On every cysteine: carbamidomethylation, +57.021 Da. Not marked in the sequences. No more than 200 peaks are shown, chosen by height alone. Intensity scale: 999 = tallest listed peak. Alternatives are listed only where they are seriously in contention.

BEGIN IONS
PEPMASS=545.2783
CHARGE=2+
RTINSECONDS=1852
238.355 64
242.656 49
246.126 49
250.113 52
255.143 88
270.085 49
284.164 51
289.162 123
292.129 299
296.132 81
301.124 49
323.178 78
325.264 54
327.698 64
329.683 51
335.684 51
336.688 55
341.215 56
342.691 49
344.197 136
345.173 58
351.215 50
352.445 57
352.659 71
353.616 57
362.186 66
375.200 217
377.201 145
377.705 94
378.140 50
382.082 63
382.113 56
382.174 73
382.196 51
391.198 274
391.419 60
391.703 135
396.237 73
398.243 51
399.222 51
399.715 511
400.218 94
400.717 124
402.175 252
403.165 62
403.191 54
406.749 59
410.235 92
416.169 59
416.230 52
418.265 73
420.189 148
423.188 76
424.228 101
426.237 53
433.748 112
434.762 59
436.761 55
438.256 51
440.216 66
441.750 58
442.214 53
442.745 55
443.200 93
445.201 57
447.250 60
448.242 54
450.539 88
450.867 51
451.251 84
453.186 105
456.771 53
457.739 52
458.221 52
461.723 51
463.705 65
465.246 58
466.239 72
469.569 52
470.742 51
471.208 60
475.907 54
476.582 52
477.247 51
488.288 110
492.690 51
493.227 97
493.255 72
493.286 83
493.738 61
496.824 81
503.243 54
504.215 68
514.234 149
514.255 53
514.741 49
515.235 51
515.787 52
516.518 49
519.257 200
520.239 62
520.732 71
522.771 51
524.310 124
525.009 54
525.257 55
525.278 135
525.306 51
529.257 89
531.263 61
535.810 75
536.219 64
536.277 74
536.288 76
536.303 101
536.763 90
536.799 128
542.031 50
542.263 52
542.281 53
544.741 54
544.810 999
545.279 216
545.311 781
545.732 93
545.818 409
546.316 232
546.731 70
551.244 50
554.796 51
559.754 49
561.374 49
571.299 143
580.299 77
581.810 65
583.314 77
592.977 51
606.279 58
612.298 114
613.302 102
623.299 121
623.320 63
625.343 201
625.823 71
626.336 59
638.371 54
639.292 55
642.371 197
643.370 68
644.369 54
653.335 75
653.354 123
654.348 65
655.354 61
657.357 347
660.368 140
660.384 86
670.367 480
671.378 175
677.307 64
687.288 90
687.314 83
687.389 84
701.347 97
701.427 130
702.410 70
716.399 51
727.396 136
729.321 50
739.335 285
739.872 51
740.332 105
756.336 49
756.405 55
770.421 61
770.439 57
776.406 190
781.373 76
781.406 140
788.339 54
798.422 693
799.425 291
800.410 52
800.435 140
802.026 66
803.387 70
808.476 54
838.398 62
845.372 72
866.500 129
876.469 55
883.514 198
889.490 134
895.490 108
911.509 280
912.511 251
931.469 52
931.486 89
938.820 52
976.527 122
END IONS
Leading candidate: KGTHFVQLC
Probability correct: 99%
Other possibilities: none close
Formula: C48H76N14O13S; Theoretical neutral mass: 1088.5437 Da; Precursor error: -1.5 ppm; Matched intensity: 29%; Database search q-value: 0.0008; Protein match: Methylcrotonoyl-CoA carboxylase beta chain, mitochondrial (MCCC2, Q9HCC0); Position in protein: 383-391; Observed mass: 1088.542 Da; Cleavage: one end was not made by the enzyme; Residues the ladder does not order: K1-T3
Assigned peaks:
* 292.129 = y(2)
* 296.132 = GTH internal
* 335.684 = b(6)^2+
* 341.215 = VQL internal
* 375.200 = FVQ internal
* 391.198 = b(7)-NH3^2+
* 391.703 = b(7)-NH3^2+ isotope
* 396.237 = a(4)
* 399.715 = b(7)^2+
* 400.218 = b(7)^2+ isotope
* 403.165 = y(3)-NH3
* 420.189 = y(3)
* 424.228 = b(4)
* 443.200 = GTHF internal
* 447.250 = b(8)-H2O^2+
* 488.288 = FVQL internal
* 519.257 = y(4)
* 536.277 = parent-H2O^2+
* 536.763 = parent-NH3^2+
* 545.279 = parent^2+
* 571.299 = b(5)
* 642.371 = a(6)
* 643.370 = a(6) isotope
* 644.369 = a(6) 2nd isotope
* 653.335 = b(6)-NH3
* 670.367 = b(6)
* 781.406 = b(7)-NH3
* 798.422 = b(7)
* 799.425 = b(7) isotope
* 800.435 = b(7) 2nd isotope
* 803.387 = y(6)
* 883.514 = a(8)
* 911.509 = b(8)
* 912.511 = b(8) isotope

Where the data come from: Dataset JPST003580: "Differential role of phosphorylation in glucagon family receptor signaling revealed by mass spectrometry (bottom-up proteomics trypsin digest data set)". Sample from Homo sapiens. Recorded for this sample: strain: FreeStyle 293-F; material: cells; treatment: biotinylated GCGR agonist; dose: 1 µM; time: 10 min. Digestion was done with trypsin.